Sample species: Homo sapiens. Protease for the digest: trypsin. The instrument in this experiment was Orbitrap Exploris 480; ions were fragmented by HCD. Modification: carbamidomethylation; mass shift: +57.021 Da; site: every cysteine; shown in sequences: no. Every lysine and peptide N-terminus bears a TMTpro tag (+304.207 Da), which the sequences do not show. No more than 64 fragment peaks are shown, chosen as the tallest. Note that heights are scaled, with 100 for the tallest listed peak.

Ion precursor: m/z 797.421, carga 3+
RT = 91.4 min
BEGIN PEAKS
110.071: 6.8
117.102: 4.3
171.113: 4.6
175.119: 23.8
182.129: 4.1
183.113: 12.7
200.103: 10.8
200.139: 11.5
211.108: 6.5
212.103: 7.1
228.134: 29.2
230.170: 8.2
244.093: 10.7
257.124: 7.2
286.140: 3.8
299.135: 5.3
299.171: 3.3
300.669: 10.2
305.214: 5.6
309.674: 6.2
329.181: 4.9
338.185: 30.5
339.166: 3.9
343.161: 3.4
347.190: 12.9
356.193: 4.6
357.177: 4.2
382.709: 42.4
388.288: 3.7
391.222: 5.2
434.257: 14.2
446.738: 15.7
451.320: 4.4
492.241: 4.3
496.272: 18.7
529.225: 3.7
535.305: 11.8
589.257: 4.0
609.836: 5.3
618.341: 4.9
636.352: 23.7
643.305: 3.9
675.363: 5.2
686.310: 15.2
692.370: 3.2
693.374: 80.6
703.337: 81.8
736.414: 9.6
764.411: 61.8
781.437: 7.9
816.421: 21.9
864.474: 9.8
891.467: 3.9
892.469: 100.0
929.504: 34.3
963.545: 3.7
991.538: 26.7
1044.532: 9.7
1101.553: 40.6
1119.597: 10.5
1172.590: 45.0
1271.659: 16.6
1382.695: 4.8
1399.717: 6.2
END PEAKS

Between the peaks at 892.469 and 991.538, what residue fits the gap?
Gap: 99.069 | Match: valine (V) | Residue mass: 99.068

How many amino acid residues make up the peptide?
The peptide has 20 residues.

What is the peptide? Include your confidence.
  ETTGAQVQVAGDLLPNSTER (99%)

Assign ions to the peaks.
171.113 is int(VA); 175.119 is y(1); 200.103 is int(AQ); 200.139 is int(QV-CO); 212.103 is int(PN); 228.134 is int(QV); 244.093 is int(AGD); 257.124 is int(GAQ); 286.140 is int(GDL); 299.135 is int(PNS); 299.171 is int(AQV); 305.214 is intact tag; 343.161 is int(VAGD); 356.193 is int(QVQ); 357.177 is int(AGDL); 434.257 is b(1); 492.241 is y(4); 529.225 is int(PNSTE); 535.305 is b(2); 589.257 is y(5)-NH3; 618.341 is b(3)-H2O; 636.352 is b(3); 675.363 is b(4)-H2O; 686.310 is y(6)-NH3; 693.374 is b(4); 703.337 is y(6); 736.414 is a(5); 764.411 is b(5); 816.421 is y(7); 864.474 is a(6); 892.469 is b(6); 929.504 is y(8); 963.545 is a(7); 991.538 is b(7); 1044.532 is y(9); 1101.553 is y(10); 1119.597 is b(8); 1172.590 is y(11); 1271.659 is y(12); 1382.695 is y(13)-NH3; 1399.717 is y(13)

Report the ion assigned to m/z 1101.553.
Identity of m/z 1101.553: y(10) - the last 10 residues (GDLLPNSTER), charge 1+.

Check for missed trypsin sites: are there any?
Zero.